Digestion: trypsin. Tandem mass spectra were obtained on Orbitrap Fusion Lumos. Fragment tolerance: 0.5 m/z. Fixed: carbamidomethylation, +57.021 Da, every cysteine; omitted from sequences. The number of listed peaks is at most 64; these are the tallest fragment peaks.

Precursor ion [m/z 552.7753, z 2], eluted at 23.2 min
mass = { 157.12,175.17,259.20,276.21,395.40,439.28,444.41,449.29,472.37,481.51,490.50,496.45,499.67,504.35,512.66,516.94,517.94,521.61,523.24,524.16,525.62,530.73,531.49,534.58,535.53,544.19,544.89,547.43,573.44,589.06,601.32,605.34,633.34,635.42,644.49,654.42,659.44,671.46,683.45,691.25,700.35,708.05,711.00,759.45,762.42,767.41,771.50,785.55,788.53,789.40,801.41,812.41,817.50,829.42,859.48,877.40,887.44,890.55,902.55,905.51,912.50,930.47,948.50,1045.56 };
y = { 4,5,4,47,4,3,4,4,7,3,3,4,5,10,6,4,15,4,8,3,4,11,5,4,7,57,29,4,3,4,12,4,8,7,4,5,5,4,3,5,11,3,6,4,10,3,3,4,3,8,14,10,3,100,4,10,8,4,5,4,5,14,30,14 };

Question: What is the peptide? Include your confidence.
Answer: RWEEVETR (prob. 0.99)

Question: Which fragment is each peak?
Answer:
- 829.42: b6
- 544.19: parent-18(2+)
- 276.21: y2
- 948.50: y7
- 801.41: a6
- 930.47: b7
- 601.32: b4
- 700.35: b5
- 504.35: y4
- 812.41: b6-17
- 762.42: y6
- 633.34: y5
- 472.37: b3
- 912.50: b7-18
- 175.17: y1
- 259.20: y2-17
- 444.41: a3
- 157.12: y1-18
- 683.45: b5-17

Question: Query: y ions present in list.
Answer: y1, y2, y4, y5, y6 and y7.

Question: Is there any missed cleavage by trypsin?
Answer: 1: after R1.